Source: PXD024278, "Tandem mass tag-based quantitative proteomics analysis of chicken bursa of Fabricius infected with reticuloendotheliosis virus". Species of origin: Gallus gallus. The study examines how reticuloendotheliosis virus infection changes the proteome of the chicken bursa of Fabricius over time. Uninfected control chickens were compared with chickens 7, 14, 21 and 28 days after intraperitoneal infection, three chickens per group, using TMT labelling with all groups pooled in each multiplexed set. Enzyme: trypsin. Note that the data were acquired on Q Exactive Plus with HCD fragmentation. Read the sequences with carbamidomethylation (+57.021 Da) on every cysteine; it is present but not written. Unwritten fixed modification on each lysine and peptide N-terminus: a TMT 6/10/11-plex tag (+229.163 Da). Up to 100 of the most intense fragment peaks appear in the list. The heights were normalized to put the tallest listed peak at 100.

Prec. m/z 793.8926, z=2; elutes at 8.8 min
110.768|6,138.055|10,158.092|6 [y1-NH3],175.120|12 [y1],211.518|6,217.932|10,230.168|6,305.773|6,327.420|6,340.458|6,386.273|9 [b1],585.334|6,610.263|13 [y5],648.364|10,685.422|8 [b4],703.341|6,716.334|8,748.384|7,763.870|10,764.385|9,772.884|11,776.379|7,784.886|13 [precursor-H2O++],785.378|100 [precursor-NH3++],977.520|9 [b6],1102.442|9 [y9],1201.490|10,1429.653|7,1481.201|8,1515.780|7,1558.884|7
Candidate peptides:
1. RVAEYESCSTR (near certain)
Theoretical neutral mass: 1585.7721 Da | Source protein: Caspase-3 (CASP3, O93417) | Location: 249-259 | Neutral mass: 1585.771 Da